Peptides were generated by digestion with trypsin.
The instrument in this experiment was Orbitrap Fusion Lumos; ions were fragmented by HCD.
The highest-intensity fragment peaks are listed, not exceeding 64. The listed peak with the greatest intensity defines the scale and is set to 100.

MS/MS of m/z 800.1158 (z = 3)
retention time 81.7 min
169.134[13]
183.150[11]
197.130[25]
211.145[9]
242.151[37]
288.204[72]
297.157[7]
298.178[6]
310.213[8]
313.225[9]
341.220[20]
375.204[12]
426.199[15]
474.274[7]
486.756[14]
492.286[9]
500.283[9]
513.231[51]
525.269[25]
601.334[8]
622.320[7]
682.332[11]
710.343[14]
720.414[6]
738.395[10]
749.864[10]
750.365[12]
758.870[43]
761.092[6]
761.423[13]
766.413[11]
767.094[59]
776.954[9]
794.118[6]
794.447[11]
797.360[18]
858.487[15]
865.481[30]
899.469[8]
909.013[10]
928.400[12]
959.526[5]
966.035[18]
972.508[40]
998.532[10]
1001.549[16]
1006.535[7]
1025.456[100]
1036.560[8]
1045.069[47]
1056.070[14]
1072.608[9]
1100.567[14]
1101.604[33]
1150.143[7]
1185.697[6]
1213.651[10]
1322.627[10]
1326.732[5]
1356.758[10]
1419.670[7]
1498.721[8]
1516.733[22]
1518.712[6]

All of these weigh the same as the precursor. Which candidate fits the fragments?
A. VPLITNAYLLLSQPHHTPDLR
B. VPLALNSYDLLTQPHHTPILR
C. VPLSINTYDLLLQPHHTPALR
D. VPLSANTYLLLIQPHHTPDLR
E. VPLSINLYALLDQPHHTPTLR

VPLSANTYLLLIQPHHTPDLR, choice D. Match counts for b and y ions: 13 for A, 8 for B, 8 for C, 24 for D and 8 for E.

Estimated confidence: 99%
Marked peaks: [(169.134, "a2"), (183.150, "internal PL-28"), (197.130, "b2"), (211.145, "internal PL"), (242.151, "internal IQ"), (288.204, "y2"), (298.178, "internal PLS"), (310.213, "b3"), (486.756, "y8^2+"), (500.283, "y4"), (601.334, "y5"), (720.414, "y12^2+"), (738.395, "y6"), (767.094, "y20^3+"), (776.954, "y13^2+"), (794.118, "precursor-18^3+"), (794.447, "precursor-17^3+"), (858.487, "y14^2+"), (909.013, "y15^2+"), (959.526, "b9"), (966.035, "y16^2+"), (972.508, "y8"), (1001.549, "y17^2+"), (1036.560, "y18-17^2+"), (1045.069, "y18^2+"), (1056.070, "b19^2+"), (1072.608, "b10"), (1100.567, "y9"), (1101.604, "y19^2+"), (1150.143, "y20^2+"), (1185.697, "b11"), (1213.651, "y10"), (1326.732, "y11")]